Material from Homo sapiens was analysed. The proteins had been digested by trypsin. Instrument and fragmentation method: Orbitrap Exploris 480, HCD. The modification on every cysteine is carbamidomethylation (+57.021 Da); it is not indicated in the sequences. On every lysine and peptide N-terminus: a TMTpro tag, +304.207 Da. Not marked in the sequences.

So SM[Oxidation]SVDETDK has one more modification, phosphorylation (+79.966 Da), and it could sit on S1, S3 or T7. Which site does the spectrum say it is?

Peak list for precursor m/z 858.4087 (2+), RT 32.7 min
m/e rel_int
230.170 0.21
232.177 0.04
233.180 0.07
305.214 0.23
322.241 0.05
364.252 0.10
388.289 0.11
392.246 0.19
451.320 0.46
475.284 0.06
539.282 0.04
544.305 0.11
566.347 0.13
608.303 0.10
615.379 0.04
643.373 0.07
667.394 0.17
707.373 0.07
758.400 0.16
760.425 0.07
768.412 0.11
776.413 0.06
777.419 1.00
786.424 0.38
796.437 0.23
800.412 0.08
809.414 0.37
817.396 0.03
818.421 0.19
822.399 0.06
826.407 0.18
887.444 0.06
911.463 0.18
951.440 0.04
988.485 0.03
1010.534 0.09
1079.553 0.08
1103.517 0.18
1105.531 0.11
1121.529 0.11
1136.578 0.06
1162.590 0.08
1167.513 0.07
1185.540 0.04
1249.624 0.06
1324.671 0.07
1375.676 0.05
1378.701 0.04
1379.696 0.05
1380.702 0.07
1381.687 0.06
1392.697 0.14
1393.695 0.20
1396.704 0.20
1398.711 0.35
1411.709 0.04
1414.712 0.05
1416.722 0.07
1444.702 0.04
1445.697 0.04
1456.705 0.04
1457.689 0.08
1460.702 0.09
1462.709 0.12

So it is S3: SM[Oxidation]S[Phospho]VDETDK. S3, not S1, is consistent with b1 at 392.246 and b2 at 539.282. y3 at 667.394, y4 at 796.437 and y5 at 911.463: consistent with S3, not with T7.

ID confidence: 99%
Fragment ions:
- 451.32: y1
- 566.35: y2
- 667.39: y3
- 796.44: y4
- 911.46: y5
- 1010.53: y6
- 392.25: b1
- 539.28: b2
- 1079.55: y7-H3PO4
- 475.28: b2-CH4SO
- 608.30: b3-H3PO4
- 707.37: b4-H3PO4
- 822.40: b5-H3PO4
- 951.44: b6-H3PO4
- 1167.51: b8-H3PO4
- 364.25: a1
- 809.41: prec-H3PO4++
- 826.41: prec-CH4SO++
- 305.21: intact tag